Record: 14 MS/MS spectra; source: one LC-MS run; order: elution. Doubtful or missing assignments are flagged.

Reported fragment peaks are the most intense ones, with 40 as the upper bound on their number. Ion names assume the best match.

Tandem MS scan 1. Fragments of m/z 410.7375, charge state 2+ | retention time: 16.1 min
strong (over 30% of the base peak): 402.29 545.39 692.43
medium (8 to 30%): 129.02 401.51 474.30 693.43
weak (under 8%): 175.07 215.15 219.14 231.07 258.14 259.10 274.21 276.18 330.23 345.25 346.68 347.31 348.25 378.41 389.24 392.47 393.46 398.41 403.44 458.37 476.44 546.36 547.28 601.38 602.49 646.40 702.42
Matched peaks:
| m/z | ion |
|---|---|
| 175.07 | y1 +R |
| 274.21 | y2 +V |
| 345.25 | y3 +A |
| 474.30 | y4 +Q(+0.98) |
| 545.39 | y5 +A |
| 692.43 | y6 +F |
| 346.68 | y6^2 |
| 276.18 | b2 +KF |
| 347.31 | b3 +A |
| 646.40 | b6 +Q(+0.98)AV |
| 259.10 | b2-NH3 |
| 330.23 | b3-NH3 |
| 401.51 | prec-H2O^2 |
| 546.36 | y5+i |
| 693.43 | y6+i |
Putative IDs:
1. KFAQ(+0.98)AVR, confident
Modifications: deamidation on Q4

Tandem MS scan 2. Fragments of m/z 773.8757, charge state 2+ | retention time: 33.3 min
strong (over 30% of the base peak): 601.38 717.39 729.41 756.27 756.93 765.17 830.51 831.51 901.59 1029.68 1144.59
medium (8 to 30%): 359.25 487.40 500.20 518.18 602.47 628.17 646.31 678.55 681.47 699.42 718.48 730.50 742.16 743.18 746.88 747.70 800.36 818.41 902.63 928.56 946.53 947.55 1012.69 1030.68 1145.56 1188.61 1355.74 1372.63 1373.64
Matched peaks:
| m/z | ion |
|---|---|
| 359.25 | y3 +LAR |
| 487.40 | y4 +Q |
| 601.38 | y5 +N |
| 729.41 | y6 +Q |
| 830.51 | y7 +T |
| 901.59 | y8 +A |
| 1029.68 | y9 +Q |
| 1144.59 | y10 +D |
| 518.18 | b5 |
| 646.31 | b6 +Q |
| 717.39 | b7 +A |
| 818.41 | b8 +T |
| 946.53 | b9 +Q |
| 1188.61 | b11 +NQ |
| 500.20 | b5-H2O |
| 628.17 | b6-H2O |
| 699.42 | b7-H2O |
| 800.36 | b8-H2O |
| 1355.74 | y12-NH3 or b13-NH3 |
| 1372.63 | b13 or y12 |
| 765.17 | prec-H2O^2 |
| 602.47 | y5+i |
| 718.48 | b7+i |
| 730.50 | y6+i |
| 831.51 | y7+i |
| 902.63 | y8+i |
| 947.55 | b9+i |
| 1030.68 | y9+i |
| 1145.56 | y10+i |
Putative IDs:
1. SSDLDQATQNQLAR, confident
Modifications: none

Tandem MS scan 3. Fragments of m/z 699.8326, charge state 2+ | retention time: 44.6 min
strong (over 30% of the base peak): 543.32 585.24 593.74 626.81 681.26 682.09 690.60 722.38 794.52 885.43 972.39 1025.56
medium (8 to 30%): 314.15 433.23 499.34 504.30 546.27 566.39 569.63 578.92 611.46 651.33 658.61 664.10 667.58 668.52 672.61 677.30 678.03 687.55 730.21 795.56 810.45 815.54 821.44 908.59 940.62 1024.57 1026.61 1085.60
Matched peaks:
| m/z | ion |
|---|---|
| 433.23 | y5 |
| 504.30 | y6 +A |
| 651.33 | y7 +M(+15.99) |
| 722.38 | y8 +A |
| 885.43 | y9 +Y |
| 972.39 | y10 +S |
| 1085.60 | y11 +L |
| 543.32 | y11^2 |
| 578.92 | y12^2 +A |
| 314.15 | b3 +ELA |
| 677.30 | b6 +LSY |
| 690.60 | prec-H2O^2 |
Putative IDs:
1. ELALSYAM(+15.99)AN(+0.98)GGGK, fairly confident
Modifications: oxidation on M8 and deamidation on N10

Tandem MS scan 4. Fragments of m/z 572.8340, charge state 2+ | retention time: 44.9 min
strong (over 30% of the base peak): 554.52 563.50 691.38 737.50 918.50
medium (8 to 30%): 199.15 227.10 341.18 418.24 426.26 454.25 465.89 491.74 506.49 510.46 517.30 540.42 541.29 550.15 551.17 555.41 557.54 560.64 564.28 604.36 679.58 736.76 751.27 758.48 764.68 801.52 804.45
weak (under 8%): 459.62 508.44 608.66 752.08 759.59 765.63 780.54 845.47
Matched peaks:
| m/z | ion |
|---|---|
| 418.24 | y4 |
| 517.30 | y5 +V |
| 604.36 | y6 +S |
| 691.38 | y7 +S |
| 804.45 | y8 +I |
| 918.50 | y9 +N |
| 459.62 | y9^2 |
| 227.10 | b2 +II |
| 341.18 | b3 +N |
| 454.25 | b4 +I |
| 541.29 | b5 +S |
| 199.15 | a2 |
| 426.26 | a4 |
| 563.50 | prec-H2O^2 |
Putative IDs:
1. IINISSVN(+0.98)GVK, fairly confident
Modifications: deamidation on N8

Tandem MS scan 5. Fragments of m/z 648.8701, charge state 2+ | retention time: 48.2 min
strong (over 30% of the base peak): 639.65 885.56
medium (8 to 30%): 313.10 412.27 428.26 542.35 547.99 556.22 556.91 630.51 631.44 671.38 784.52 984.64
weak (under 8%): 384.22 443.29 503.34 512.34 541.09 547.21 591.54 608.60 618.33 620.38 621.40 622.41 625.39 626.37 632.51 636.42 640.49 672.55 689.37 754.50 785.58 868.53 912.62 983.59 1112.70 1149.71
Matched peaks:
| m/z | ion |
|---|---|
| 428.26 | y4 |
| 542.35 | y5 +N |
| 671.38 | y6 +E |
| 784.52 | y7 +I |
| 912.62 | y8 +Q |
| 983.59 | y9 +A |
| 556.22 | y10^2 +Q |
| 313.10 | b3 +AIQ |
| 384.22 | b4 +A |
| 512.34 | b5 +Q |
| 625.39 | b6 +I |
| 754.50 | b7 +E |
| 868.53 | b8 +N |
| 1149.71 | b11 +PLA |
| 639.65 | prec-H2O^2 |
| 672.55 | y6+i |
| 785.58 | y7+i |
Putative IDs:
1. AIQAQIENPLAK as its M+1 isotope, tentative
2. AIQAQLENPLAK as its M+1 isotope, tentative
The I/L forms fit the peaks equally well.

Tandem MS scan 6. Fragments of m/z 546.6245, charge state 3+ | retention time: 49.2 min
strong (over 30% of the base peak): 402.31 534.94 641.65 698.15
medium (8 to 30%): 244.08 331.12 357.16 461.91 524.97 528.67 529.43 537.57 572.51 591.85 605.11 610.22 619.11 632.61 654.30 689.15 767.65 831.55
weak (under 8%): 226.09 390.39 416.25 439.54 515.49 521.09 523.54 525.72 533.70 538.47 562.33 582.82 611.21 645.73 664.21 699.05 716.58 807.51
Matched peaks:
| m/z | ion |
|---|---|
| 331.12 | y3 +VGR |
| 402.31 | y4 +A |
| 515.49 | y5 +L |
| 572.51 | y6 +G |
| 716.58 | y8 +GS |
| 831.55 | y9 +N(+0.98) |
| 416.25 | y9^2 |
| 523.54 | y11^2 +TL |
| 591.85 | y12^2 +H |
| 641.65 | y13^2 +V |
| 698.15 | y14^2 +L |
| 244.08 | b2 +NE |
| 357.16 | b3 +L |
| 807.51 | b7 |
| 461.91 | b8^2 +N(+0.98) |
| 533.70 | b10^2 +GS |
| 562.33 | b11^2 +G |
| 619.11 | b12^2 +L |
| 654.30 | b13^2 +A |
| 582.82 | y12-H2O^2 |
| 632.61 | y13-H2O^2 |
| 689.15 | y14-H2O^2 |
| 226.09 | b2-H2O |
| 524.97 | b10-H2O^2 |
Putative IDs:
1. NELVHTLN(+0.98)GSGLAVGR, confident
Modifications: deamidation on N8

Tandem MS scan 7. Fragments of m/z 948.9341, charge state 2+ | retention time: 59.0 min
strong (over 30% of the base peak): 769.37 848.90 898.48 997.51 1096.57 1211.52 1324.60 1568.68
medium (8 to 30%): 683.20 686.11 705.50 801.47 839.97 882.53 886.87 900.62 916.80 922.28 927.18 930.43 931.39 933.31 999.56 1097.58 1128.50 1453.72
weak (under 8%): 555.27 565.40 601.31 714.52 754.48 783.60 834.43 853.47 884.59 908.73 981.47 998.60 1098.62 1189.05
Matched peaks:
| m/z | ion |
|---|---|
| 565.40 | y4 |
| 769.37 | y6 +GM(+15.99) |
| 898.48 | y7 +E |
| 997.51 | y8 +V |
| 1096.57 | y9 +V |
| 1211.52 | y10 +D |
| 1324.60 | y11 +L |
| 1453.72 | y12 +E |
| 1568.68 | y13 +N(+0.98) |
| 848.90 | y14^2 +Q |
| 686.11 | b6 |
| 801.47 | b7 +D |
| 900.62 | b8 +V |
| 999.56 | b9 +V |
| 1128.50 | b10 +E |
| 839.97 | y14-H2O^2 |
| 555.27 | b5-H2O |
| 783.60 | b7-H2O |
| 882.53 | b8-H2O |
| 981.47 | b9-H2O |
| 998.60 | y8+i |
| 1097.58 | y9+i |
Putative IDs:
1. SLQN(+0.98)ELDVVEGM(+15.99)QFDR, fairly confident
Modifications: deamidation on N4 and oxidation on M12

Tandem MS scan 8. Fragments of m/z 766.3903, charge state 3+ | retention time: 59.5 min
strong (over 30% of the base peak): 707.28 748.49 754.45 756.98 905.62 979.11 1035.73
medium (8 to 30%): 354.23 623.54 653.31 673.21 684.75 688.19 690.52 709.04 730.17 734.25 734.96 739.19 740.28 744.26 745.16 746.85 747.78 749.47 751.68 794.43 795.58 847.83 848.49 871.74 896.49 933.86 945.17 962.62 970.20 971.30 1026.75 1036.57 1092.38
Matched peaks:
| m/z | ion |
|---|---|
| 707.28 | y7 |
| 354.23 | y7^2 |
| 794.43 | y8 +S |
| 690.52 | y13^2 |
| 746.85 | y14^2 +L |
| 847.83 | y16^2 +TT |
| 905.62 | y17^2 +D |
| 979.11 | y18^2 +F |
| 653.31 | y18^3 |
| 1035.73 | y19^2 +I |
| 1092.38 | y20^2 +I |
| 623.54 | b11^2 |
| 688.19 | b12^2 +E |
| 795.58 | b14^2 +QS |
Putative IDs:
1. LIIFDTTLRDGEQSPGASM(+15.99)TK as its M+1 isotope, fairly confident
Modifications: oxidation on M19

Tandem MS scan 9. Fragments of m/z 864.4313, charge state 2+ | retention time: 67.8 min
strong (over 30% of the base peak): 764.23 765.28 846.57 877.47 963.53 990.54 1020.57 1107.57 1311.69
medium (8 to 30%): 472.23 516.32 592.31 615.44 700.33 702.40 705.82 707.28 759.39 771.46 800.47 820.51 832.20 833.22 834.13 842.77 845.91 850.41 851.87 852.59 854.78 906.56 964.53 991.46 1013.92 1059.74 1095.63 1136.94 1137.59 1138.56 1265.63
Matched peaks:
| m/z | ion |
|---|---|
| 592.31 | y5 |
| 707.28 | y6 +D |
| 764.23 | y7 +G |
| 877.47 | y8 +L |
| 990.54 | y9 +I |
| 1137.59 | y10 +F |
| 1265.63 | y11 +Q |
| 850.41 | b7 |
| 963.53 | b8 +L |
| 1020.57 | b9 +G |
| 854.78 | prec-H2O^2 |
| 765.28 | y7+i |
| 964.53 | b8+i |
| 991.46 | y9+i |
| 1138.56 | y10+i |
Putative IDs:
1. AQDFQFILGDGQM(+15.99)LK as its M+1 isotope, confident
Modifications: oxidation on M13

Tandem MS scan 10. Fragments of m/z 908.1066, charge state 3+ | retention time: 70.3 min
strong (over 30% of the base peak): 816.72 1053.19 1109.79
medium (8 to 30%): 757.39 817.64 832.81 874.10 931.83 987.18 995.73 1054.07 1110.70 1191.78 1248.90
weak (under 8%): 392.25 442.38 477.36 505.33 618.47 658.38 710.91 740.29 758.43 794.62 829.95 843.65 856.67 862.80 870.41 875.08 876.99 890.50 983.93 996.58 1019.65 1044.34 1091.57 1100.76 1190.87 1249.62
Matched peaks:
| m/z | ion |
|---|---|
| 442.38 | y4 |
| 658.38 | y6 +SE |
| 757.39 | y7 +V |
| 856.67 | y8 +V |
| 1019.65 | y9 +Y |
| 710.91 | y12^2 +TYH |
| 816.72 | y14^2 +PN |
| 874.10 | y15^2 +D |
| 931.83 | y16^2 +D |
| 995.73 | y17^2 +Q |
| 1053.19 | y18^2 +N(+0.98) |
| 1109.79 | y19^2 +L |
| 1248.90 | y21^2 +DY |
| 832.81 | y21^3 |
| 505.33 | b4 |
| 618.47 | b5 +L |
| 1091.57 | b9 |
| 1100.76 | y19-H2O^2 |
| 477.36 | a4 |
| 758.43 | y7+i |
Putative IDs:
1. LLDYLN(+0.98)QDDPNTYHYVVSEPLGR, tentative
2. LLDYLNQDDPN(+0.98)TYHYVVSEPLGR, doubtful
3. LLDYLNQ(+0.98)DDPNTYHYVVSEPLGR, doubtful
The fragments leave the site open.

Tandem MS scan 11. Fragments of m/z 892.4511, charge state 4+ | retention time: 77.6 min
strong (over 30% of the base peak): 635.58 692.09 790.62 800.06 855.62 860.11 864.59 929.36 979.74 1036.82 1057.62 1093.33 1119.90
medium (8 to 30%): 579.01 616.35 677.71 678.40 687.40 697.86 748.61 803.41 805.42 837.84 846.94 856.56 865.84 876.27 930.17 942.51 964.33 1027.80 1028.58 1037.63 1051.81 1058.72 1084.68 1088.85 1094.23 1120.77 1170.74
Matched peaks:
| m/z | ion |
|---|---|
| 616.35 | y6 |
| 687.40 | y7 +A |
| 855.62 | y9 +PA |
| 942.51 | y10 +S |
| 1057.62 | y11 +D |
| 1170.74 | y12 +I |
| 929.36 | y20^2 |
| 979.74 | y21^2 +T |
| 1036.82 | y22^2 +N |
| 1093.33 | y23^2 +I |
| 1051.81 | y32^3 |
| 1119.90 | y34^3 +GF |
| 805.42 | b7 |
| 692.09 | b13^2 |
| 748.61 | b14^2 +I |
| 800.06 | b24^3 or y25^3 |
| 856.56 | y9+i |
| 1058.72 | y11+i |
Putative IDs:
1. LPGFFENLGHGNVINTAGGGSYGHIDSPAAGAISLR, fairly confident
Modifications: none

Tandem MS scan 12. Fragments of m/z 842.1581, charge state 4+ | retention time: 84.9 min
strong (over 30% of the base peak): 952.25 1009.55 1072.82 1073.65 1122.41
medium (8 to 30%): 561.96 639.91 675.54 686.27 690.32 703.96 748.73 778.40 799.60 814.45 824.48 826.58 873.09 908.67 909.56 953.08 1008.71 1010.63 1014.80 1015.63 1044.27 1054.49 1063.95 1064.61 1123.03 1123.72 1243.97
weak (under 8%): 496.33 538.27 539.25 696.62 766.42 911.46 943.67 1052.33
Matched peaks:
| m/z | ion |
|---|---|
| 538.27 | y4 |
| 952.25 | y16^2 |
| 1044.27 | y18^2 +AL |
| 696.62 | y18^3 |
| 1072.82 | y19^2 +G |
| 943.67 | y16-H2O^2 |
| 1063.95 | b30^3 or y19-H2O^2 |
Putative IDs:
1. DAHPMAVLTGLIGALSAFYHDSTDINN(+0.98)PEHR as its M+2 isotope, tentative
2. DAHPMAVLTGLIGALSAFYHDSTDIN(+0.98)NPEHR as its M+2 isotope, doubtful
3. DAHPMAVLTGLIGALSAFYHDSTDINNPEHR as its M+3 isotope, doubtful
Deamidation and a 13C precursor both add about 1 Da.

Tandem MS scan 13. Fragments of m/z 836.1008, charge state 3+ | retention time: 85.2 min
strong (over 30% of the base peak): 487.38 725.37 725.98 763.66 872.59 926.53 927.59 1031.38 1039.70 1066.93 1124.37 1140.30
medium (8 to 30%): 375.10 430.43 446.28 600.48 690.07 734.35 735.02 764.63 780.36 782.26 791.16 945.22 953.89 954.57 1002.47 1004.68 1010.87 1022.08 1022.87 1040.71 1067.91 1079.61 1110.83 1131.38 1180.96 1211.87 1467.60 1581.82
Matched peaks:
| m/z | ion |
|---|---|
| 430.43 | y4 |
| 487.38 | y5 +G |
| 600.48 | y6 +I |
| 763.66 | y7 +Y |
| 926.53 | y8 +Y |
| 1039.70 | y9 +L |
| 1110.83 | y10 +A |
| 1211.87 | y11 +T |
| 1002.47 | y19^2 |
| 1031.38 | y20^2 +G |
| 1066.93 | y21^2 +A |
| 1140.30 | y22^2 +F |
| 375.10 | b3 +NLF |
| 446.28 | b4 +A |
| 1079.61 | b11 |
| 1467.60 | b15 |
| 734.35 | b15^2 |
| 872.59 | b17^2 +LY |
| 953.89 | b18^2 +Y |
| 1010.87 | b19^2 +I |
| 1124.37 | b22^2 +GGI |
| 1180.96 | b23^2 +I |
| 1022.08 | y20-H2O^2 |
| 1131.38 | y22-H2O^2 |
| 690.07 | b14-H2O^2 |
| 725.37 | b15-H2O^2 |
| 945.22 | y18^2 or b18-H2O^2 |
| 764.63 | y7+i |
| 927.59 | y8+i |
| 1040.71 | y9+i |
Putative IDs:
1. NLFAGN(+0.98)GYAGLSETALYYIGGIIK, fairly confident
Modifications: deamidation on N6

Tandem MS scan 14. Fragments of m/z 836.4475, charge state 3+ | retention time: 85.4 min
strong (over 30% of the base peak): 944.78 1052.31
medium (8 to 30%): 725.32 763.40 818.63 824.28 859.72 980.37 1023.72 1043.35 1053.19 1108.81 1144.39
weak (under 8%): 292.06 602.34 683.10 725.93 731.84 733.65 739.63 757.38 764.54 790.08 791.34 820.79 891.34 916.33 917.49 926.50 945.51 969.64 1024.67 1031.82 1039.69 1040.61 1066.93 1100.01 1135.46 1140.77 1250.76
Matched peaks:
| m/z | ion |
|---|---|
| 731.84 | y13^2 |
| 824.28 | y15^2 +AL |
| 859.72 | y16^2 +A |
| 944.78 | y18^2 +GL |
| 980.37 | y19^2 +A |
| 1023.72 | y20^2 +S |
| 1052.31 | y21^2 +G |
| 1108.81 | y22^2 +I |
| 292.06 | b3 +GYA |
| 790.08 | b9 |
| 1144.39 | b13 |
| 1043.35 | y21-NH3^2 or y21-H2O^2 |
Putative IDs:
1. GYAIGSAGLAALVLFADYTHKLQGA, confident
Modifications: none

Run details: Sample details: organism: groundwater microbial community; material: filtered groundwater biomass; setting: high-CO2 cold-water geyser groundwater; extract: SDS protein extract, in-gel tryptic digest. Protein cleavage by trypsin. Data were collected with CID fragmentation on LTQ Orbitrap Elite. Fragment m/z values are accurate only to about 0.5.